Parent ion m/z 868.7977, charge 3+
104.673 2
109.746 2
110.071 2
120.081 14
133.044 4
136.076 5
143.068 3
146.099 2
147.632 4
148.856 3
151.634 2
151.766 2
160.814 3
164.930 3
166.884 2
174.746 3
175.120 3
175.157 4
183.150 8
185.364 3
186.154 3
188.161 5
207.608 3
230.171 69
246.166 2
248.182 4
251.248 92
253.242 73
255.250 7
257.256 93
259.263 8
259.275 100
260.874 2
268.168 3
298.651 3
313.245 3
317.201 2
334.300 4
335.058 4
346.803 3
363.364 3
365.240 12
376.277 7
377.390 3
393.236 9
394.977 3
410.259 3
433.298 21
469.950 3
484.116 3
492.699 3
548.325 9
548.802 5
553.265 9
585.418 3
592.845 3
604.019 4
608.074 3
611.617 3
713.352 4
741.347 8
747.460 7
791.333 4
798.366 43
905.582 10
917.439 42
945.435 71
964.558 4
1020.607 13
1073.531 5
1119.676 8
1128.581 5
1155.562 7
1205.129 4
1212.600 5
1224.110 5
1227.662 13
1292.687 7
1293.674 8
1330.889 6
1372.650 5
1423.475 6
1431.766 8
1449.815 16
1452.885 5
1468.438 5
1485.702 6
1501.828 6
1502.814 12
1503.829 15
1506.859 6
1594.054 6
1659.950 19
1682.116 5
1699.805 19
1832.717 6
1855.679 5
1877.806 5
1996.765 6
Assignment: (tmt)-YC(cam)STGFPIGC(cam)LVDK(tmt)DGK(tmt) [secure, 99%]
Formula: C107[13C]12H189N24[15N]3O33S2 | Theoretical neutral mass: 2603.3696 Da | Share of listed intensity explained: 39% | Bond coverage: 13 of 16 | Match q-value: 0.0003 | Protein match: Transmembrane 9 superfamily member (MGAL_10B041230, A0A8B6CSF5) | Protein positions: 160-176 | Species: Mytilus galloprovincialis | Measured neutral mass: 2603.371 Da | Stretches of unproven order: S3-T4, P7-I8, C10-L11
Assigned peaks: F immonium = 120.081, C(cam) immonium = 133.044, Y immonium = 136.076, tag ion = 230.171, int PIG = 268.168, a1 = 365.240, y1 = 376.277, b1 = 393.236, y2 = 433.298, y3 = 548.325, b2 = 553.265, a4 = 713.352, b4 = 741.347, b5 = 798.366, y4 = 905.582, a6 = 917.439, b6 = 945.435, y5 = 1020.607, y6 = 1119.676, b8 = 1155.562, b9 = 1212.600, y9 = 1449.815, b11 = 1485.702, y11 = 1659.950, b13 = 1699.805

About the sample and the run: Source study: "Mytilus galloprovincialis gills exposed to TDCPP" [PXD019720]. Sample origin: Mytilus galloprovincialis. The digestion used trypsin. Run on LTQ Orbitrap Elite.